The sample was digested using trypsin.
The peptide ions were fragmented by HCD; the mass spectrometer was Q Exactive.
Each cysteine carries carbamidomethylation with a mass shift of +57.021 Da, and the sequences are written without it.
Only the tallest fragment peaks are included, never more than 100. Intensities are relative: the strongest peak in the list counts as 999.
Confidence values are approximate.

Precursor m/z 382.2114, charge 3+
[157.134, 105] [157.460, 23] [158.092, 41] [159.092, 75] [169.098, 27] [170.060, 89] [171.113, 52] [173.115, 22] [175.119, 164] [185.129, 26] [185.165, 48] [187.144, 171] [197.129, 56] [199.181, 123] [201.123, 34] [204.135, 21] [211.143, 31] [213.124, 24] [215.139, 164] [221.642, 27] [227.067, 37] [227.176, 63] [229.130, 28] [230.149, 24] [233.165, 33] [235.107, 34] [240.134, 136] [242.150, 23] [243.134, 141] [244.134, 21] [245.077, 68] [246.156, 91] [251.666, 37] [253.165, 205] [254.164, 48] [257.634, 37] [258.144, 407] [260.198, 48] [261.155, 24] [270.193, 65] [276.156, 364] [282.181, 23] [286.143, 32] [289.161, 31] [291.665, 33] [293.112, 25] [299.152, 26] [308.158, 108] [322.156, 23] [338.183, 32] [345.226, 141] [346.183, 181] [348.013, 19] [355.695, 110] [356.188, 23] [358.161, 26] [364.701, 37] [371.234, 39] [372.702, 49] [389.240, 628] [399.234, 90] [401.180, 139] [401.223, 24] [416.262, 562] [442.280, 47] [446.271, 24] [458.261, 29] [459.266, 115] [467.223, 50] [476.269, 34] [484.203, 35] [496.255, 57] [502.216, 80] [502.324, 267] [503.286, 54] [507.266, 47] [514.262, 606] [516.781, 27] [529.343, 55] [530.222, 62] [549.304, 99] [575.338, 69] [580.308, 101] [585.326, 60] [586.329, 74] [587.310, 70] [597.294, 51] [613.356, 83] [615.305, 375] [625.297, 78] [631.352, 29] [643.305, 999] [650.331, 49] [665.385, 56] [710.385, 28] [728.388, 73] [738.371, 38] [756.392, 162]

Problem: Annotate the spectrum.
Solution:
| m/z | ion |
|---|---|
| 276.156 | y2 +EK |
| 389.240 | y3 +L |
| 502.324 | y4 +L |
| 251.666 | y4(2+) |
| 270.193 | b2 +LR |
| 399.234 | b3 +E |
| 514.262 | b4 +D |
| 257.634 | b4(2+) |
| 643.305 | b5 +E |
| 322.156 | b5(2+) |
| 756.392 | b6 +L |
| 258.144 | y2-18 |
| 613.356 | y5-18 |
| 728.388 | y6-18 |
| 507.266 | y8-18(2+) |
| 253.165 | b2-17 |
| 496.255 | b4-18 |
| 625.297 | b5-18 |
| 738.371 | b6-18 |
| 199.181 | int LL-28 |
| 215.139 | int EL-28 |
| 227.067 | int ED-18 |
| 227.176 | int LL |
| 243.134 | int EL |
| 245.077 | int ED |
| 358.161 | int DEL |
| 401.180 | int RED |
| 530.222 | int REDE |

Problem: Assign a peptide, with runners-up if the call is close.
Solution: LREDELLEK [secure]